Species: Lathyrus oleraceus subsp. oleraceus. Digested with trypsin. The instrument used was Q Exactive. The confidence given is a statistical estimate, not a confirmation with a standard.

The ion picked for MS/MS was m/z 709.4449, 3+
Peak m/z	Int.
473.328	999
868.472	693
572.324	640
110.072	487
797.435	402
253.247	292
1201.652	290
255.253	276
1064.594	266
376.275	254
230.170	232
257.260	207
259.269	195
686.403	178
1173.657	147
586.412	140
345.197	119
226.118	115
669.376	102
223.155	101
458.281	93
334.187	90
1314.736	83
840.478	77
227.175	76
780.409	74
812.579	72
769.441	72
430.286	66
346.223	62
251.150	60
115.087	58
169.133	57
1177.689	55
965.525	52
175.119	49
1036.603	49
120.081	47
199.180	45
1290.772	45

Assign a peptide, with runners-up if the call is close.
[TMT6plex]-DINPQAPVHILIIPK[TMT6plex]
ID confidence: 99%

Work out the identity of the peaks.
y1 = 376.275, y2 = 473.328, y3 = 586.412, y5 = 812.579, b1 = 345.197, b2 = 458.281, b3 = 572.324, b4 = 669.376, b5 = 797.435, b6 = 868.472, b7 = 965.525, b8 = 1064.594, b9 = 1201.652, b10 = 1314.736, b5-NH3 = 780.409, a2 = 430.286, a5 = 769.441, a6 = 840.478, a8 = 1036.603, a9 = 1173.657, internal-IL-CO = 199.180, internal-HI-CO = 223.155, internal-PQ = 226.118, internal-IL = 227.175, internal-HI = 251.150, internal-PVH = 334.187, Imm-H = 110.072, cleaved tag = 230.170

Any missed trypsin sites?
There are none.

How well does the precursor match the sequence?
The computed m/z is 709.4416; the error is therefore +4.7 ppm.

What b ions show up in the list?
b1, b2, b3, b4, b5, b6, b7, b8, b9 and b10.